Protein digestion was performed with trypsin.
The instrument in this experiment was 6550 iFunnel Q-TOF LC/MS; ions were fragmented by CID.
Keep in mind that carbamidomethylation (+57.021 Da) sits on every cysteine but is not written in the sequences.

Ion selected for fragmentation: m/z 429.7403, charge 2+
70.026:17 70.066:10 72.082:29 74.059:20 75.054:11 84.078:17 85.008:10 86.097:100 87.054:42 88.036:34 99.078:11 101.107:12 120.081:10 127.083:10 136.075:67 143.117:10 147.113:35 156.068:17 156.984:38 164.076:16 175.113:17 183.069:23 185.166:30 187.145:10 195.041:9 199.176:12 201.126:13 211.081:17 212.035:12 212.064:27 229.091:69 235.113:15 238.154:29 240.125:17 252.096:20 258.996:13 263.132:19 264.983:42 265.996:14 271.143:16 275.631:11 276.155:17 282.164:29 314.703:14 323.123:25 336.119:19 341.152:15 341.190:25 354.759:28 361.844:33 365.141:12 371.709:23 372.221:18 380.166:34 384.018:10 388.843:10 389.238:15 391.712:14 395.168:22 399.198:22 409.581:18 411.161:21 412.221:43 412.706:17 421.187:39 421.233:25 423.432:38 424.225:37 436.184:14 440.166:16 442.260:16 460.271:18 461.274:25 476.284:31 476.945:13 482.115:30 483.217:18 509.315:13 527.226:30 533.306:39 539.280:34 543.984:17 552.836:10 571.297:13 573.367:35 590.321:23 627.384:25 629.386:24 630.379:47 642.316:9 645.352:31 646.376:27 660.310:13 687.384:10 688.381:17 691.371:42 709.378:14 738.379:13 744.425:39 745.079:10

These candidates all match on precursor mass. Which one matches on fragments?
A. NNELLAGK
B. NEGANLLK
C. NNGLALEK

C fits best. Tally of matched b and y ions: 4 for A, 2 for B and 9 for C.

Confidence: 0.99
Annotated peaks: y(1) (147.11), y(2) (276.16), y(3) (389.24), y(4) (460.27), y(5) (573.37), y(6) (630.38), y(7) (744.43), b(2) (229.09), b(4) (399.20), y(4)-H2O (442.26), b(2)-H2O (211.08), b(2)-NH3 (212.06), a(1) (87.05), precursor-NH3(2+) (421.23), imm(L/I) (86.10), imm(K) (101.11)